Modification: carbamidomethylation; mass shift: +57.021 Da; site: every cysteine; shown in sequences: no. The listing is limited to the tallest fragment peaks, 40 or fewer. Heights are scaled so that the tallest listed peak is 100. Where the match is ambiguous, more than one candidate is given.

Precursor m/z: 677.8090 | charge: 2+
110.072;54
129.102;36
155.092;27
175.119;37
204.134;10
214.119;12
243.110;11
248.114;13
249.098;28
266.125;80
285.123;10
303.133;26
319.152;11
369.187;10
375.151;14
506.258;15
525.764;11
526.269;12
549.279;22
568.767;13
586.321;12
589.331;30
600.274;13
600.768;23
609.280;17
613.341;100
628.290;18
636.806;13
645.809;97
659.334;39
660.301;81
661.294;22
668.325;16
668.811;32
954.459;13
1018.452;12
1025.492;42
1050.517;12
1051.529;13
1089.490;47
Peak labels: 175.119 (y1), 1018.452 (y10), 1089.490 (y11), 609.280 (y12²⁺), 266.125 (b2), 954.459 (y10-CH4SO), 1025.492 (y11-CH4SO), 600.274 (y12-H2O²⁺), 600.768 (y12-NH3²⁺), 248.114 (b2-H2O), 249.098 (b2-NH3), 319.152 (b3-H2O), 645.809 (precursor-CH4SO²⁺), 668.811 (precursor-H2O²⁺), 110.072 (imm(H))
Top hit: HQAGTMAM[Oxidation]AHAGR
Match confidence: 45%
Alternative assignments: HQAGTM[Oxidation]AMAHAGR (confidence 40%)
Too few site-determining ions to place the modification firmly.
Neutral mass: 1353.603 Da

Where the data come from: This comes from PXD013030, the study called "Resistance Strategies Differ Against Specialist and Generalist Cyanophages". Sample conditions: organism: Synechococcus; treatment: uninfected. enzyme=trypsin. Instrument: Q Exactive, HCD.